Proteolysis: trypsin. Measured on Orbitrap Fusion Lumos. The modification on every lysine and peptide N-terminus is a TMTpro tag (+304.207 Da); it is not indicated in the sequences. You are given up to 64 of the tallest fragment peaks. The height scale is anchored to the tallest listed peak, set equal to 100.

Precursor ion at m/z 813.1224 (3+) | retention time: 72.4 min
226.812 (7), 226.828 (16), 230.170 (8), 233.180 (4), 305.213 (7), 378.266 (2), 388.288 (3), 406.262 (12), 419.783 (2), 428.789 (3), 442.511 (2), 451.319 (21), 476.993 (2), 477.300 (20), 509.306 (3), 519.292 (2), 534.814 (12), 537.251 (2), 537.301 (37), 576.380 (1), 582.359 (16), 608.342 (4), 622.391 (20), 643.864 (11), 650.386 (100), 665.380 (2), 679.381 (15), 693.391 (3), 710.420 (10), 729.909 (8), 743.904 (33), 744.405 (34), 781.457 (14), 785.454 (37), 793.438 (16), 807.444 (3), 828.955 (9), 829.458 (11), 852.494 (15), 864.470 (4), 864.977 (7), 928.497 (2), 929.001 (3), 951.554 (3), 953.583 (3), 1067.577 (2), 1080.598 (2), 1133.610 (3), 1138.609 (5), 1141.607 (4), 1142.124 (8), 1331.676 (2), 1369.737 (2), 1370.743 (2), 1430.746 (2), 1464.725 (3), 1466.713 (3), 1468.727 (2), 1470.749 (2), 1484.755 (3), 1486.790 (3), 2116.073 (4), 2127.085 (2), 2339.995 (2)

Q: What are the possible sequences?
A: KTN[Deamidated]DFAAEVAAQMK (prob. 99%)

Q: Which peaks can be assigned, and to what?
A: whole tag at 305.213 | b2^2 at 419.783 | y1 at 451.319 | b3^2 at 477.300 | b4^2 at 534.814 | y2 at 582.359 | b5^2 at 608.342 | b6^2 at 643.864 | b7^2 at 679.381 | y3-NH3 at 693.391 | y3 at 710.420 | b8^2 at 743.904 | b8^2+i at 744.405 | y4 at 781.457 | b9^2 at 793.438 | p-NH3^3 at 807.444 | b10^2 at 828.955 | b10^2+i at 829.458 | y5 at 852.494 | b11^2 at 864.470 | b11^2+i at 864.977 | b12^2 at 928.497 | b12^2+i at 929.001 | y6 at 951.554 | b3 at 953.583 | y7 at 1080.598 | y8-H2O at 1133.610 | y10 at 1369.737 | y10+i at 1370.743 | y11 at 1484.755 | b8 at 1486.790

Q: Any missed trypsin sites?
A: 1 altogether: after K1.